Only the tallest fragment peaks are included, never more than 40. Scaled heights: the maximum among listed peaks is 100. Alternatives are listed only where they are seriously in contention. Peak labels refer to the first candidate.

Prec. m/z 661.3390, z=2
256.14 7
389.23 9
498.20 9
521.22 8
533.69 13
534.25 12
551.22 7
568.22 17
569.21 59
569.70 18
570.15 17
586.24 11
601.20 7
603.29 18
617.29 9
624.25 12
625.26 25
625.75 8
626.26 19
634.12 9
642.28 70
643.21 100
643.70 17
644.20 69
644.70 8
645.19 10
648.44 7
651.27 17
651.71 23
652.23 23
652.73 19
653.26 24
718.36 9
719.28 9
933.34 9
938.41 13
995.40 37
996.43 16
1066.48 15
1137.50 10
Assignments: y3+ +KNK = 389.23, y5+ +VD = 603.29, y6+ +D = 718.36, y8+ +GY = 938.41, y9+ +G = 995.40, y9++ = 498.20, y10+ +A = 1066.48, y10++ = 533.69, y11+ +A = 1137.50, y11++ = 569.21, y12++ +L = 625.75, b3+ +ALA = 256.14, b8+ = 719.28, b10+ +VD = 933.34, b7-H2O+ or y5-NH3+ = 586.24, precursor-H2O++ = 652.23, y9+ M+1 = 996.43
Peptide: ALAAGGYDVDKNK
Assignment confidence: 99%
Modified residues: none
Molecular formula: C57H92N16O20
Share of listed intensity explained: 34%
Cleavages seen: 8 of 12
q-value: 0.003
Observed mass: 1320.663 Da

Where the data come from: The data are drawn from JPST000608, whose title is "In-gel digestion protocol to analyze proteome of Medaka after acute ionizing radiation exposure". enzyme=trypsin. Fragment masses are of low resolution, good to about 0.5 m/z.